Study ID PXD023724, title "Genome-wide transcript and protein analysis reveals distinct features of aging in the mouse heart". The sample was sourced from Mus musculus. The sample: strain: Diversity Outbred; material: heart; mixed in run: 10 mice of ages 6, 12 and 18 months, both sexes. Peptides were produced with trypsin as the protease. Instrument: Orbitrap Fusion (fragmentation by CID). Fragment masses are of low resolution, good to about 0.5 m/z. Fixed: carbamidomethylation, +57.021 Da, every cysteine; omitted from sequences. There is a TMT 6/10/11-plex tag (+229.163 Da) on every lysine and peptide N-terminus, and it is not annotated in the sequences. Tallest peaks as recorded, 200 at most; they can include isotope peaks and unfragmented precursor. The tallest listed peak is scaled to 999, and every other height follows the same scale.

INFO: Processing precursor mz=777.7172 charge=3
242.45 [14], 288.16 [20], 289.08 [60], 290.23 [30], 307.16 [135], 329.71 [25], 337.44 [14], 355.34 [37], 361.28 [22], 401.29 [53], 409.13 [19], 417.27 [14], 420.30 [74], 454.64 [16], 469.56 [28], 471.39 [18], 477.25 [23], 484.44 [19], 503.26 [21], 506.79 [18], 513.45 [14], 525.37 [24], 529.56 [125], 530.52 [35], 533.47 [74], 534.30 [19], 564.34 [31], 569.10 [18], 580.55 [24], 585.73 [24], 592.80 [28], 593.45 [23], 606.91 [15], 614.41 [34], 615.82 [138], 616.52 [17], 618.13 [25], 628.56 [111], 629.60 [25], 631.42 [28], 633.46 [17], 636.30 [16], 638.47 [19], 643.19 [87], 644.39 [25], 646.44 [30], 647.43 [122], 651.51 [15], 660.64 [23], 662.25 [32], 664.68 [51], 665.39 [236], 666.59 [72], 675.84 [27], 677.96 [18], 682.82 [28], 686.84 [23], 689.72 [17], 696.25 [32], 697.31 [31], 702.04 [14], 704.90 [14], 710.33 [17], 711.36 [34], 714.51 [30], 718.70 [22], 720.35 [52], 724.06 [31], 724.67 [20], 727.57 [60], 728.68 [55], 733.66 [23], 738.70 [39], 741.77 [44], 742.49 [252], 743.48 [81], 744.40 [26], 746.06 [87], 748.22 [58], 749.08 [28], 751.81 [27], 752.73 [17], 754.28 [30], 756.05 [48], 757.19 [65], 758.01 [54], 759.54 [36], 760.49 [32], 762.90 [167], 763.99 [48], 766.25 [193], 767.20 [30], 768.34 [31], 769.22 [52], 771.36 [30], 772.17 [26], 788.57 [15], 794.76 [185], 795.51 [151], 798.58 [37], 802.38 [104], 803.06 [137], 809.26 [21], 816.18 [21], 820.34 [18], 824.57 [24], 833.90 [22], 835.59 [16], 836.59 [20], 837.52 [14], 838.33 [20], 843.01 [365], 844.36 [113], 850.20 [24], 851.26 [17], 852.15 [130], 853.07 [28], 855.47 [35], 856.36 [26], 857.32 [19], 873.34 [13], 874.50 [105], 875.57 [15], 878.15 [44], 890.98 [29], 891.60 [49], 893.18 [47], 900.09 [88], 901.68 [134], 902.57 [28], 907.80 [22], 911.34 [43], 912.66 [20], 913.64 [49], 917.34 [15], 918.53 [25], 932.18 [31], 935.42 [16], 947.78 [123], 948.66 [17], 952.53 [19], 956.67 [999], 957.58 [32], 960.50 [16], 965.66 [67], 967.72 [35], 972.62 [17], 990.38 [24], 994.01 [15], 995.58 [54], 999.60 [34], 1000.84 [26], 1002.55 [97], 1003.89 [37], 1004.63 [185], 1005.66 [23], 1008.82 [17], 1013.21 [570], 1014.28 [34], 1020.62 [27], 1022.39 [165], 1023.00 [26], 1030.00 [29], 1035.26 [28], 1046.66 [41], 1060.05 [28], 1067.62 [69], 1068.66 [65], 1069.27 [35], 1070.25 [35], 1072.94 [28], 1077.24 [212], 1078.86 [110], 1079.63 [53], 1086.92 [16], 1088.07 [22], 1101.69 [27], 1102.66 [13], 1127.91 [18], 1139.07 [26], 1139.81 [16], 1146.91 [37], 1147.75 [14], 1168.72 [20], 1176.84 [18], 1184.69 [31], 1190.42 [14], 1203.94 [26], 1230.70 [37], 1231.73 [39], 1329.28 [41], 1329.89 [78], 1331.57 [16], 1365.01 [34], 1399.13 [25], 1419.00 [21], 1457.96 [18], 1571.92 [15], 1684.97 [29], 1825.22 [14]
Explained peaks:
y2 307.16
y3 420.30
y4 533.47
y5 647.43
y7 874.50
y8 1002.55
y9 1101.69
b4 631.42
b8 1067.62
b9 1230.70
b9++ 615.82
b10++ 665.39
b13 1684.97
b13++ 843.01
b14++ 900.09
b15++ 956.67
b16++ 1013.21
b17++ 1077.24
y6-H2O 742.49
b15-H2O++ 947.78
y4 13C 534.30
y6-H2O 13C 743.48
y7 13C 875.57
y9 13C 1102.66
Matches:
* VSNTYGTDYVQNLNLLQC | 90%
Modifications: only the fixed ones; Monoisotopic mass: 2330.1416 Da; Bond coverage: 10 of 17; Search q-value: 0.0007; Observed mass: 2330.130 Da